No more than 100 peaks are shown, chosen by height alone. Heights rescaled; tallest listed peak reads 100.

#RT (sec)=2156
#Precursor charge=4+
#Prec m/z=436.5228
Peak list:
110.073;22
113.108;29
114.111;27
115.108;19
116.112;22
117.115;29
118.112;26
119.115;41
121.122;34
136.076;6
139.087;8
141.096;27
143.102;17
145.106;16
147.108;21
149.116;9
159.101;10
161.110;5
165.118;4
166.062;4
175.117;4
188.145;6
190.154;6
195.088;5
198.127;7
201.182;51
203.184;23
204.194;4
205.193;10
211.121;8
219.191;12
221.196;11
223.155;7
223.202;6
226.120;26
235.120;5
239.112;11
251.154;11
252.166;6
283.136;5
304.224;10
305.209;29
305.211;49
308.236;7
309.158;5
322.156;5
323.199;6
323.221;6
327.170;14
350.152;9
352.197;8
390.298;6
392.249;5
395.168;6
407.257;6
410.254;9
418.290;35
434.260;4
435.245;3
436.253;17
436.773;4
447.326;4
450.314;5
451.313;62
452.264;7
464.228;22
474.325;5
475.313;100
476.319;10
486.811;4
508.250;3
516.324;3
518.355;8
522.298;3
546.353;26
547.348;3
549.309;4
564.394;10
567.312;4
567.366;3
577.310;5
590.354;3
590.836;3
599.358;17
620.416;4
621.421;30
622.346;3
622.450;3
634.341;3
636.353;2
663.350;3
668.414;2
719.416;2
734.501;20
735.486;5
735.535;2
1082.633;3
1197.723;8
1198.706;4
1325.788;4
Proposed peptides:
1. (itraq8)-LGAPQTHLGLK(itraq8) | 99%
Modifications: an iTRAQ 8-plex tag on the N-terminus and an iTRAQ 8-plex tag on K11; Calculated mass: 1742.0664 Da; Precursor mass error: -2.5 ppm; Explained intensity: 52%; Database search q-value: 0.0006; Order taken from the database: P4-Q5, T6-H7
Annotated peaks: 451.31 [y1]; 564.39 [y2]; 621.42 [y3]; 734.50 [y4]; 486.81 [y6^2+]; 1197.72 [y8]; 599.36 [y8^2+]; 1325.79 [y10]; 418.29 [b1]; 475.31 [b2]; 546.35 [b3]; 590.35 [b9^2+]; 390.30 [a1]; 447.33 [a2]; 518.36 [a3]; 352.20 [int THL]; 110.07 [immonium H]; 305.21 [tag ion]; 113.11 [reporter ion]; 114.11 [reporter ion]; 115.11 [reporter ion]; 116.11 [reporter ion]; 117.12 [reporter ion]; 118.11 [reporter ion]; 119.12 [reporter ion]; 121.12 [reporter ion]; 476.32 [b2 isotope]

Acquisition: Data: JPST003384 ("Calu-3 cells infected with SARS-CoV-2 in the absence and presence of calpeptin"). Organism: Homo sapiens. For digestion, trypsin was used. Acquisition instrument: TripleTOF 5600.